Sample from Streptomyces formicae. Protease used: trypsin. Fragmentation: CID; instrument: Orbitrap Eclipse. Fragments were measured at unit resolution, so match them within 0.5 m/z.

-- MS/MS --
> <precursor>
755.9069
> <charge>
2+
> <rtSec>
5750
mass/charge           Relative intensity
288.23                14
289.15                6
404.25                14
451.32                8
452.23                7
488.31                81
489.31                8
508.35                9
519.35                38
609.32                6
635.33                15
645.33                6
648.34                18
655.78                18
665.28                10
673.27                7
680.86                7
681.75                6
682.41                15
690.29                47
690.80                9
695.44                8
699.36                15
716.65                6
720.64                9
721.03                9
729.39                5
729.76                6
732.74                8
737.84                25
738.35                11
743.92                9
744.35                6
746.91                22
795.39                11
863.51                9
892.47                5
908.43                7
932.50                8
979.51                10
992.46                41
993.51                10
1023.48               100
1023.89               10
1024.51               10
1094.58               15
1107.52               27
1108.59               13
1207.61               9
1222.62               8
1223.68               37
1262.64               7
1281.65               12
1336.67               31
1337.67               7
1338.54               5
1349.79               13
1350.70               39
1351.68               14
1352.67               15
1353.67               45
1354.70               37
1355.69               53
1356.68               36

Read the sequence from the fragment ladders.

With m/z 755.9069 and charge 2+, the precursor has a neutral mass of 1509.799 Da.

We read the y series from the C-terminus, starting from water plus a proton (19.018):
y 488.31: +469.29 = unidentified residues
y 863.51: +375.20 = unidentified residues
y 992.46: +128.95 = E
y 1107.52: +115.06 = D
Whole peptide (MH+) minus the last y ion: 403.29 = V with the terminal +304.21

In the b series, reading runs from the N-terminus and begins at a proton (1.007):
b1 404.25: +403.24 = V with the terminal +304.21
b2 519.35: +115.10 = D
b3 648.34: +128.99 = E
b4 795.39: +147.05 = F
b5 908.43: +113.04 = L/I
b6 1023.48: +115.05 = D
b7 1094.58: +71.10 = A
b8 1207.61: +113.03 = L/I
b9 1336.67: +129.06 = E
Delta (MH+ - H2O - last b): 156.13 = R

The peptide matched here is (tmtpro)-VDEFLDALER; its mass is calculated as 1509.800 Da. The masses do not tell L from I, so that choice is not read from the ladders.

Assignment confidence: firm, 99%
Peak annotations: y4 488.31, y7 863.51, y8 992.46, y9 1107.52, b1 404.25, b2 519.35, b3 648.34, b4 795.39, b5 908.43, b6 1023.48, b7 1094.58, b8 1207.61, b9 1336.67, y6-NH3 699.36, precursor-H2O 2+ 746.91, y4 M+1 489.31, y8 M+1 993.51, y9 M+1 1108.59, b9 M+1 1337.67